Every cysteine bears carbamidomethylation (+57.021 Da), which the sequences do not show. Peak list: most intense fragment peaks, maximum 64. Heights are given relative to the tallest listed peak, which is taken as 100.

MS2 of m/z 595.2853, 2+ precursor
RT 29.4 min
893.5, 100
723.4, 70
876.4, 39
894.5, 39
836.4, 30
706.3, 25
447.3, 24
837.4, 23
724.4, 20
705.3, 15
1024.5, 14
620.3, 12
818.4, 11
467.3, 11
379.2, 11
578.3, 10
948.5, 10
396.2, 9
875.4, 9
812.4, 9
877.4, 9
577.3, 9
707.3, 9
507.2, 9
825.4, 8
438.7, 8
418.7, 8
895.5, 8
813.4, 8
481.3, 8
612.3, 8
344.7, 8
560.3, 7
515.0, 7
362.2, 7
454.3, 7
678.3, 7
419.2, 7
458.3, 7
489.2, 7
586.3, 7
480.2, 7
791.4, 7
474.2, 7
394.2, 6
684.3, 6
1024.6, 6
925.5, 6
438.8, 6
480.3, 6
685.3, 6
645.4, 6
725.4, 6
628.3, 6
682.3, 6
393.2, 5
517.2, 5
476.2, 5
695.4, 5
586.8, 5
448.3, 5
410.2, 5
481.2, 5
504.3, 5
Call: QHITDQIGMF
Match probability: 99%
Chemical formula: C52H80N14O16S; Calculated mass: 1188.5597 Da; Backbone bonds with an ion: 6 of 9; Protein match: Aspartate aminotransferase, mitochondrial (GOT2, P00505); Residues whose order the peaks leave open: Q1-I3, D5-Q6
Identified fragments: 362.2 = b3-17 | 379.2 = b3 | 418.7 = b7^2+ | 447.3 = b8^2+ | 467.3 = y4 | 480.2 = b4 | 577.3 = b5-18 | 578.3 = b5-17 or y5-17 | 586.3 = prec-18^2+ | 695.4 = a6 | 705.3 = b6-18 | 706.3 = b6-17 | 707.3 = b6-17 isotope | 723.4 = b6 | 724.4 = b6 isotope | 818.4 = b7-18 | 836.4 = b7 | 875.4 = b8-18 | 876.4 = b8-17 | 877.4 = b8-17 isotope | 893.5 = b8 | 894.5 = b8 isotope | 1024.5 = b9

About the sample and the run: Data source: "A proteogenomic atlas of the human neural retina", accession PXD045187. The sample was taken from Homo sapiens. Proteins were cut into peptides with chymotrypsin. Data acquired on timsTOF Pro 2. Fragment m/z values are accurate only to about 0.5.